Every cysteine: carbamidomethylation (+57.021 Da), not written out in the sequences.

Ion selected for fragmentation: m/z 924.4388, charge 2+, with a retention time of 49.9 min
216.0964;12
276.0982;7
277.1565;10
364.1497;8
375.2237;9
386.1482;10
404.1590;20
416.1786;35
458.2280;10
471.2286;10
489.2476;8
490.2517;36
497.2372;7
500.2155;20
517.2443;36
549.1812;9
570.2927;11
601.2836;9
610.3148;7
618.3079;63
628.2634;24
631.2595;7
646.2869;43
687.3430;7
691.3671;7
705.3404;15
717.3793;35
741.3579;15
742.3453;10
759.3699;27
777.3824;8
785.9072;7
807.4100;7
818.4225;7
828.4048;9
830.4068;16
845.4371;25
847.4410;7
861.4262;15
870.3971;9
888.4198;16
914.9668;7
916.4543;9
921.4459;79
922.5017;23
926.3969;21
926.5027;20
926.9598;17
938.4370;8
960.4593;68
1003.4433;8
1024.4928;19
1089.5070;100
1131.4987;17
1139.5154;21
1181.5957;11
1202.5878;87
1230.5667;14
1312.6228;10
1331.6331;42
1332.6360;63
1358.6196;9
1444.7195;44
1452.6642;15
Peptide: GMSQLELEDQVQDDLK
ID confidence: 0.99
Modifications: none
Formula: C76H126N20O31S
Monoisotopic mass: 1846.8619 Da
Intensity explained: 66%
Order not fixed by the main ion series: G1-M2, D14-K16
Peak labels: {"216.0964": "internal SQ", "276.0982": "b3", "375.2237": "y3", "386.1482": "b4-H2O", "404.1590": "b4", "458.2280": "internal SQLE", "489.2476": "a5", "490.2517": "y4", "500.2155": "b5-NH3", "517.2443": "b5", "601.2836": "y5-NH3", "618.3079": "y5", "646.2869": "b6", "717.3793": "y6", "741.3579": "b7-H2O", "742.3453": "b7-NH3", "759.3699": "b7", "828.4048": "y7-NH3", "830.4068": "y14++", "845.4371": "y7", "870.3971": "b8-H2O", "888.4198": "b8", "960.4593": "y8", "1003.4433": "b9", "1089.5070": "y9", "1131.4987": "b10", "1202.5878": "y10", "1230.5667": "b11", "1331.6331": "y11", "1332.6360": "y11 M+1", "1358.6196": "b12", "1444.7195": "y12"}

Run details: This sample is of Arabidopsis thaliana origin. Conditions of this sample: extract: IgG bead affinity purification, in-gel tryptic digest. The digest was prepared with trypsin. Mass spectrometer: maXis.